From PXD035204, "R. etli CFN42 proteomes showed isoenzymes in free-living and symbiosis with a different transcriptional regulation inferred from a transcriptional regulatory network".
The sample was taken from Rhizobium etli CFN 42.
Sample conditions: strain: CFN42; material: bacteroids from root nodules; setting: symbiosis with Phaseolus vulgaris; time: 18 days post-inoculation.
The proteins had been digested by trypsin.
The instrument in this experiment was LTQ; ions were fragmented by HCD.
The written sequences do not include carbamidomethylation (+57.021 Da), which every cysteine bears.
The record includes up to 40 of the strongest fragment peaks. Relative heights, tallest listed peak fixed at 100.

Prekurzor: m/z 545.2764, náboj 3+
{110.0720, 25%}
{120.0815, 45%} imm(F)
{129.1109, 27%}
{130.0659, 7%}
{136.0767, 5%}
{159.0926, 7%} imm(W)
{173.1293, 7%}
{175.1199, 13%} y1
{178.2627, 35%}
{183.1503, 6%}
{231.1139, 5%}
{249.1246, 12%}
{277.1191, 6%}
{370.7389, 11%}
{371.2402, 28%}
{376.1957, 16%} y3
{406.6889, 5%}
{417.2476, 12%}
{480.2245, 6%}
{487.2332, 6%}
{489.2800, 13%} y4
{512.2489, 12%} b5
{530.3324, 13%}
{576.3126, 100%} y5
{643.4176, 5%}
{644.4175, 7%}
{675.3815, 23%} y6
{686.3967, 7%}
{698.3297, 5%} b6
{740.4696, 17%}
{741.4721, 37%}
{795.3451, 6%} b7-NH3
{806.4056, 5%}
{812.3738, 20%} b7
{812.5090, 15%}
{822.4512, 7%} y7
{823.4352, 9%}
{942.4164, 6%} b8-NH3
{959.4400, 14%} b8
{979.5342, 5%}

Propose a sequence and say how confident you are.
SPAQQWNFVSLSNR
Conf.: secure, 98%

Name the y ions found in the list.
y1, y3, y4, y5, y6 and y7.

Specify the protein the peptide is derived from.
Hypothetical conserved protein (RHE_PA00136, Q2K2M2), residues 127 to 140.

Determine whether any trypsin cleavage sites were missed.
Missed sites: 0.